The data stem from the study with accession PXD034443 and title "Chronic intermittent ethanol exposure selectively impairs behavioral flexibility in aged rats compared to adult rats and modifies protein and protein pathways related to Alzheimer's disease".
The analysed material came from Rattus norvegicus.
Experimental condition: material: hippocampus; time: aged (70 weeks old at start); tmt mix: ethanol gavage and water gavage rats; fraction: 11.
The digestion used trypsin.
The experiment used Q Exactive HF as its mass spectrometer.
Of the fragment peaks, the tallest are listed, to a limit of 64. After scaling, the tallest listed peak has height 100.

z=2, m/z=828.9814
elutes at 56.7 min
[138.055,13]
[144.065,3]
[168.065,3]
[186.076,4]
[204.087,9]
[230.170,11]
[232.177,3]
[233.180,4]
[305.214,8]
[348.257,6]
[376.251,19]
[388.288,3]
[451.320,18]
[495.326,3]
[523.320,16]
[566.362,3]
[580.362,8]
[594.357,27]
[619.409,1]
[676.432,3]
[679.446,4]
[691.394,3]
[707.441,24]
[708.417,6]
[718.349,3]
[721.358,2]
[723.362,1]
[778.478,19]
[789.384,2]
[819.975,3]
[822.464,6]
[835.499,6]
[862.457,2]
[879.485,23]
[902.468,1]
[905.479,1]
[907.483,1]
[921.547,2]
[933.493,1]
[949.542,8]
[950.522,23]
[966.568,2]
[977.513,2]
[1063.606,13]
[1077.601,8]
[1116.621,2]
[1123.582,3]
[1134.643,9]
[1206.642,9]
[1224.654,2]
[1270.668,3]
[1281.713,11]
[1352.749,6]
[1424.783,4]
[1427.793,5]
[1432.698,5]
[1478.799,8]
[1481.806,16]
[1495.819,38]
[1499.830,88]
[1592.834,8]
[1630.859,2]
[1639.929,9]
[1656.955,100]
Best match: (+304.21)-AFAIAGEQNK(+304.21)
Confidence in the match: moderate, 70%
Alternative assignments: (+304.21)-AFAAIGEQNK(+304.21), very low, 5%; something unlisted, very low, 25%
Peak annotations (best match):
intact tag	305.214
a1	348.257
b1	376.251
y1	451.320
a2	495.326
b2	523.320
a3	566.362
b3	594.357
a4	679.446
b4	707.441
b5	778.478
prec-H2O^2+	819.975
y4	822.464
b6	835.499
y5-NH3	862.457
y5	879.485
y6-NH3	933.493
y6	950.522
y7	1063.606
y8	1134.643
b9	1206.642
y9	1281.713
prec	1656.955